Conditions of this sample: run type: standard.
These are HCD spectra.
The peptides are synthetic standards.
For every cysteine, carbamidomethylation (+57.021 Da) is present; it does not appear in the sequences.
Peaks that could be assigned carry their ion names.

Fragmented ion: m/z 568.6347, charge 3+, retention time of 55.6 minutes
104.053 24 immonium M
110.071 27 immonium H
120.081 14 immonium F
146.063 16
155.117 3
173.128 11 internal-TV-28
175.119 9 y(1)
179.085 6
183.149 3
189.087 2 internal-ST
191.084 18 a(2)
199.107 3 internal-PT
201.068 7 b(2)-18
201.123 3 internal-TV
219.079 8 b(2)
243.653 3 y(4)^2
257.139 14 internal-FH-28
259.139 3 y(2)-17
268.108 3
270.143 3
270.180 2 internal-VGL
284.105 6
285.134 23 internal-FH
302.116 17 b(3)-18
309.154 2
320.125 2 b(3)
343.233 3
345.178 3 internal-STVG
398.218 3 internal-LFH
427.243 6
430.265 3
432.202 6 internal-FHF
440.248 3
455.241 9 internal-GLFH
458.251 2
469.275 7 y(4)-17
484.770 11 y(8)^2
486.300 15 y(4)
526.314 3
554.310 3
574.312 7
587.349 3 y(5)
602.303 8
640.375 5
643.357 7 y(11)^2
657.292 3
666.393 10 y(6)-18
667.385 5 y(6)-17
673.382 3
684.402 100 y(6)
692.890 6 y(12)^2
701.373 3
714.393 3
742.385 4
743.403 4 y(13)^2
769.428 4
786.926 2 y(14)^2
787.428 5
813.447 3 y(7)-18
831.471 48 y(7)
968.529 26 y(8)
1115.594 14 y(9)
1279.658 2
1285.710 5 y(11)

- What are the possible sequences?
  * MSTVGLFHFPTPLTR	secure, 99%

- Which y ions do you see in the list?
  y1, y4, y5, y6, y7, y8, y9, y11, y12, y13 and y14.

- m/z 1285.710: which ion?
  For m/z 1285.710, the assignment is y(11): the last 11 residues (GLFHFPTPLTR), charge 1+.

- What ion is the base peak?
  The ion at m/z 684.402 is y(6), corresponding to the last 6 residues (PTPLTR), charge 1+.